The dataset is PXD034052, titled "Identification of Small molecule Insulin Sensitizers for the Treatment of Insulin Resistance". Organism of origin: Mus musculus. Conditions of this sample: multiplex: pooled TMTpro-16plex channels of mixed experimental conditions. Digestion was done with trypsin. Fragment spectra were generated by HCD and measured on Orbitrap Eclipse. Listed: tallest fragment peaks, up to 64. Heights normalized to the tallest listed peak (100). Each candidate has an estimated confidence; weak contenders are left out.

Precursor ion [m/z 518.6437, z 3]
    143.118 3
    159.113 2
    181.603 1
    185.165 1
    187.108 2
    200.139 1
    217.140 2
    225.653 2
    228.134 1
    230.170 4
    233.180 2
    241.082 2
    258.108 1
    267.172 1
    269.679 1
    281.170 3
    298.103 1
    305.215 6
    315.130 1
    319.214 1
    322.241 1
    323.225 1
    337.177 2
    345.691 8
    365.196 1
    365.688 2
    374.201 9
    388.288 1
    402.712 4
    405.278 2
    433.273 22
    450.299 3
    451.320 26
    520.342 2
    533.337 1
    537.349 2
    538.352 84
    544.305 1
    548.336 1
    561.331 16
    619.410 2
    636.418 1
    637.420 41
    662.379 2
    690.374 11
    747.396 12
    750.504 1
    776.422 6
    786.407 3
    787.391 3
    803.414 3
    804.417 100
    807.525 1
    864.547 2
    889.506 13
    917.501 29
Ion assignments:
- y1 +K[TMTpro], 451.320
- y2 +S, 538.352
- y2^2, 269.679
- y3 +V, 637.420
- y3^2, 319.214
- y4 +I, 750.504
- y5 +G, 807.525
- y6 +G, 864.547
- b1 +[TMTpro]-Q, 433.273
- b2 +Q, 561.331
- b3 +E, 690.374
- b4 +G, 747.396
- b5 +G, 804.417
- b6 +I, 917.501
- y2-18, 520.342
- y3-18, 619.410
- b2-17, 544.305
- b5-18, 786.407
- b5-17, 787.391
- a1, 405.278
- a2, 533.337
- a3, 662.379
- a5, 776.422
- a6, 889.506
- internal VS-28, 159.113
- internal VS, 187.108
- internal GGI, 228.134
- internal QE, 258.108
- internal QEG, 315.130
- whole tag, 305.215
Putative peptide: [TMTpro]-QQEGGIVSK[TMTpro], 99%
Formula: C55[13C]14H118N14[15N]4O21; Theoretical neutral mass: 1552.9070 Da; Bonds covered: 8 of 8; Organism: Mus musculus; Precursor neutral mass: 1552.909 Da; Order taken from the database: none